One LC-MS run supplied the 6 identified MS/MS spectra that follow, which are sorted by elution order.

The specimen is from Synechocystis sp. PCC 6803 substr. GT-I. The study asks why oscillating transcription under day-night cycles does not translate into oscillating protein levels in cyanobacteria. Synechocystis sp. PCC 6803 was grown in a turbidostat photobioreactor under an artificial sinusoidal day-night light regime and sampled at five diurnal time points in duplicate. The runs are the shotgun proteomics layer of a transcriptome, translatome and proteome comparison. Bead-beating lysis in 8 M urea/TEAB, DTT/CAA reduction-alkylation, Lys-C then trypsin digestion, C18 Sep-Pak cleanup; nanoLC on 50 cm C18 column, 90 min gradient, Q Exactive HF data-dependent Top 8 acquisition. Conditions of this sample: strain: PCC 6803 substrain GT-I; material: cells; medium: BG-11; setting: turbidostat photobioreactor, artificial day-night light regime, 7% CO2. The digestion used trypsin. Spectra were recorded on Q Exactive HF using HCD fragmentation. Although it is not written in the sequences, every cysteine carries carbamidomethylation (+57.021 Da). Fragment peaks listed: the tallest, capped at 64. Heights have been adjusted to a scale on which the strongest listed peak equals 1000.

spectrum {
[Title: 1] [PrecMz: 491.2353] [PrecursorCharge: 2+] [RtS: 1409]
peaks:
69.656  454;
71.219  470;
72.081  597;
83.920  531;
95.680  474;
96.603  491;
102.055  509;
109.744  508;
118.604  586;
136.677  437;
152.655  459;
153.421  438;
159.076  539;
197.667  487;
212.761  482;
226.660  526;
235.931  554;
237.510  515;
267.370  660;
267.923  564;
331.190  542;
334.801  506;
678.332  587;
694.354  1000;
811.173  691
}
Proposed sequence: GTEGEYGIR - 0.90
Elemental formula: C41H64N12O16
Neutral mass: 980.456 Da
What each peak is: y6 = 694.354; b2 = 159.076; immonium E = 102.055

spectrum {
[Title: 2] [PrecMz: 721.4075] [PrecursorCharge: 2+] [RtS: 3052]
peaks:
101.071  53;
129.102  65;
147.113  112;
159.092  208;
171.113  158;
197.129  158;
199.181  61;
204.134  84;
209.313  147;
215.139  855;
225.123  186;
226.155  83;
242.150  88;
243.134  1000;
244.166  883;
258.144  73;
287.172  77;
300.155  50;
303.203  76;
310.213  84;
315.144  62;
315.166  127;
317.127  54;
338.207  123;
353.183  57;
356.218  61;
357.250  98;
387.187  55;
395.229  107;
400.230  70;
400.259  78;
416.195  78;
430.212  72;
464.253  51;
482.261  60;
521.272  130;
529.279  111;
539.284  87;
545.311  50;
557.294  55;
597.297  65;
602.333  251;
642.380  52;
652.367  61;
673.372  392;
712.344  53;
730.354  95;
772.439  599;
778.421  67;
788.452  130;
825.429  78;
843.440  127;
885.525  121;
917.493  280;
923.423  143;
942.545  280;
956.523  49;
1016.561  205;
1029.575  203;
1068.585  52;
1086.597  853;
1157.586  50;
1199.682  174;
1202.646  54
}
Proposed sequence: ELIGSGIVAGGMIPK - 0.99
Elemental formula: C64H112N16O19S
Neutral mass: 1440.800 Da
What each peak is: y1 = 147.113; y2 = 244.166; y3 = 357.250; y5 = 545.311; y6 = 602.333; y7 = 673.372; y8 = 772.439; y9 = 885.525; y10 = 942.545; y11 = 1029.575; y12 = 1086.597; y13 = 1199.682; b2 = 243.134; b3 = 356.218; b6 = 557.294; y1-H2O = 129.102; y2-H2O = 226.155; y12-H2O = 1068.585; b2-H2O = 225.123; b3-H2O = 338.207; b4-H2O = 395.229; b5-H2O = 482.261; b6-H2O = 539.284; b7-H2O = 652.367; a2 = 215.139; int. IG = 171.113; int. IGS = 258.144; int. IGSG = 315.166; int. AGGM = 317.127

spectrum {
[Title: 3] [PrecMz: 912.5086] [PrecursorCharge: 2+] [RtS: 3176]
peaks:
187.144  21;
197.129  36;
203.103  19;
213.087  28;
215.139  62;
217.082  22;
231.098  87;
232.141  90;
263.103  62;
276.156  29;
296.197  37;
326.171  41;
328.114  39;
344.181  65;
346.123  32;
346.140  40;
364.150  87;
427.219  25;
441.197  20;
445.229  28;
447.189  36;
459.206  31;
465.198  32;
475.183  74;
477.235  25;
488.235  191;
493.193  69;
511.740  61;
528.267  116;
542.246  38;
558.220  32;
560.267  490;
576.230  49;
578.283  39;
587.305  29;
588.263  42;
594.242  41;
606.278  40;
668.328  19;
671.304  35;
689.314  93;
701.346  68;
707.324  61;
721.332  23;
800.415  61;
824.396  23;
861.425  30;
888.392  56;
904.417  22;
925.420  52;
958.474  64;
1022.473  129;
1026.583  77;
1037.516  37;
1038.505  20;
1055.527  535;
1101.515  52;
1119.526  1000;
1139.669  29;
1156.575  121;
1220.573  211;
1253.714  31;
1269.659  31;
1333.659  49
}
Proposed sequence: LTVEQNLILVNVPDEK - 0.90
Elemental formula: C81H138N20O27
Neutral mass: 1823.003 Da
What each peak is: y2 = 276.156; y4 = 488.235; y5 = 587.305; y6 = 701.346; y7 = 800.415; y9 = 1026.583; y10 = 1139.669; y11 = 1253.714; b2 = 215.139; b2-H2O = 197.129; b3-H2O = 296.197; b6-NH3 = 668.328; a2 = 187.144
Another precursor seems to contribute: FDTELTPPGFNLM[+15.9949]DGR (2+), giving y2 = 232.141; b2 = 263.103; b3 = 364.150; b4 = 493.193; b5 = 606.278; b6 = 707.324; y6 = 721.332; y8 = 925.420; y9 = 1022.473; y10 = 1119.526; y11 = 1220.573; y12 = 1333.659

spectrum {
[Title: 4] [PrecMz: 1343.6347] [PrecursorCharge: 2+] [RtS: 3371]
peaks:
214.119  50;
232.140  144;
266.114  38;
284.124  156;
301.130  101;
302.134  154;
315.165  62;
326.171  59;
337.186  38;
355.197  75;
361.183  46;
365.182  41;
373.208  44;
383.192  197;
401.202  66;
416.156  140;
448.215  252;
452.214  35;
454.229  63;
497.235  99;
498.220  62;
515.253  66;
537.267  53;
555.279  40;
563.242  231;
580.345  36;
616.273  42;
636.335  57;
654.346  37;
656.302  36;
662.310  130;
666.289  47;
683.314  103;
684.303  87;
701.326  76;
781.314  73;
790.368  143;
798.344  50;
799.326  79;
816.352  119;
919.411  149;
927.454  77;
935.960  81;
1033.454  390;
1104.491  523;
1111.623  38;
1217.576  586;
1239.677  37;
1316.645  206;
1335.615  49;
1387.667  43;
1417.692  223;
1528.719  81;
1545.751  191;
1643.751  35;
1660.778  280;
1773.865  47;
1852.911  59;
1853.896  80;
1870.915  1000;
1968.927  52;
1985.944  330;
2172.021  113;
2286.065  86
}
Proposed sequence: EATVNWDPIDQTVLANEQVDSEGR - 0.99
Elemental formula: C113H176N32O44
Neutral mass: 2685.255 Da
What each peak is: y2 = 232.140; y3 = 361.183; y4 = 448.215; y5 = 563.242; y6 = 662.310; y7 = 790.368; y8 = 919.411; y9 = 1033.454; y10 = 1104.491; y11 = 1217.576; y12 = 1316.645; y13 = 1417.692; y14 = 1545.751; y15 = 1660.778; y16 = 1773.865; y17 = 1870.915; y17^2 = 935.960; y18 = 1985.944; y19 = 2172.021; y20 = 2286.065; b3 = 302.134; b4 = 401.202; b6 = 701.326; b7 = 816.352; y14-NH3 = 1528.719; y15-NH3 = 1643.751; y17-H2O = 1852.911; y17-NH3 = 1853.896; y17-NH3^2 = 927.454; y18-NH3 = 1968.927; b3-H2O = 284.124; b4-H2O = 383.192; b5-H2O = 497.235; b5-NH3 = 498.220; b6-H2O = 683.314; b6-NH3 = 684.303; b7-H2O = 798.344; b7-NH3 = 799.326; a4 = 373.208; int. VN = 214.119; int. NW = 301.130; int. TVN = 315.165; int. DPI = 326.171; int. NWD = 416.156; int. PIDQ = 454.229; int. PIDQT = 555.279; int. PIDQTV = 654.346

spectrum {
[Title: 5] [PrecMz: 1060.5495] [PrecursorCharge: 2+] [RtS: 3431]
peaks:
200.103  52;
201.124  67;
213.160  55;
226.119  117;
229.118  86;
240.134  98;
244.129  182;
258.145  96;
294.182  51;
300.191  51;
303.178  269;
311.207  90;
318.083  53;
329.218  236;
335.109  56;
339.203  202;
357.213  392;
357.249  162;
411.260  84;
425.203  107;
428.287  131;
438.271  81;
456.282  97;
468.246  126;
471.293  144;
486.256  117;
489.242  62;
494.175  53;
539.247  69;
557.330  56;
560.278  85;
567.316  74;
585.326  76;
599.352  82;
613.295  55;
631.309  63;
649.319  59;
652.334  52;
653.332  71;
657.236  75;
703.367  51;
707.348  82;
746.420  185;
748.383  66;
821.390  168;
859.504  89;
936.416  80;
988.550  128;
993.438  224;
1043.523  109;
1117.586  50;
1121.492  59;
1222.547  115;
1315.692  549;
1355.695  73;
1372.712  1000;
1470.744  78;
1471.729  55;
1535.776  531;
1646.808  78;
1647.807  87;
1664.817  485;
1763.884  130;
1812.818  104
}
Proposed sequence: VGSLVEYGPTEEIFQNPLK - 0.99
Elemental formula: C97H150N22O31
Neutral mass: 2119.084 Da
What each peak is: y3 = 357.249; y4 = 471.293; y5 = 599.352; y6 = 746.420; y7 = 859.504; y8 = 988.550; y9 = 1117.586; y11 = 1315.692; y12 = 1372.712; y13 = 1535.776; y14 = 1664.817; b3 = 244.129; b4 = 357.213; b5 = 456.282; b6 = 585.326; b7 = 748.383; y12-NH3 = 1355.695; y14-H2O = 1646.808; b3-H2O = 226.119; b4-H2O = 339.203; b5-H2O = 438.271; b6-H2O = 567.316; a4 = 329.218; a5 = 428.287; a6 = 557.330; int. SL = 201.124; int. LV = 213.160; int. VE = 229.118; int. GSL-H2O = 240.134; int. GSL = 258.145; int. SLV = 300.191; y14-H2O iso1 = 1647.807

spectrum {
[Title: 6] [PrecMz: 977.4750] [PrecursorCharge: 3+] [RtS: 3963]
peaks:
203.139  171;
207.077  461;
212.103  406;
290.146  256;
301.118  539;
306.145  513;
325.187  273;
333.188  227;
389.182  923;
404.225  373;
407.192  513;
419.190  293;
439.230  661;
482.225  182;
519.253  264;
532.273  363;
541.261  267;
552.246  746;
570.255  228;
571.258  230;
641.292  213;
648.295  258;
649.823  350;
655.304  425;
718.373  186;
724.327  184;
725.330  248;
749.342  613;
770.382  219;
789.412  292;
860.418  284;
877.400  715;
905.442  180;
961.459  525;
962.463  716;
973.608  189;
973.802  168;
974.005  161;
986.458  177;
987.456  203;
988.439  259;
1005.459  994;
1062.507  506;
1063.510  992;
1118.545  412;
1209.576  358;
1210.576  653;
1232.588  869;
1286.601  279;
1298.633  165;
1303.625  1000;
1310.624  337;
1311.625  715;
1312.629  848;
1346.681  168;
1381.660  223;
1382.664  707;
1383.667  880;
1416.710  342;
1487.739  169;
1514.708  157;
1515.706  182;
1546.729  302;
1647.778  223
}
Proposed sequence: SEPNLNPAYTLDQAIANLQQTEDASAR - 0.99
Elemental formula: C123H196N36O47
Neutral mass: 2929.403 Da
What each peak is: y3 = 333.188; y4 = 404.225; y5 = 519.253; y6 = 648.295; y7 = 749.342; y8 = 877.400; y9 = 1005.459; y10 = 1118.545; y11 = 1232.588; y12 = 1303.625; y13 = 1416.710; y14 = 1487.739; b5 = 541.261; b6 = 655.304; b9 = 986.458; b14 = 1514.708; y9-H2O = 987.456; y9-NH3 = 988.439; y12-NH3 = 1286.601; int. PNL = 325.187; int. PNLN = 439.230; b14 iso1 = 1515.706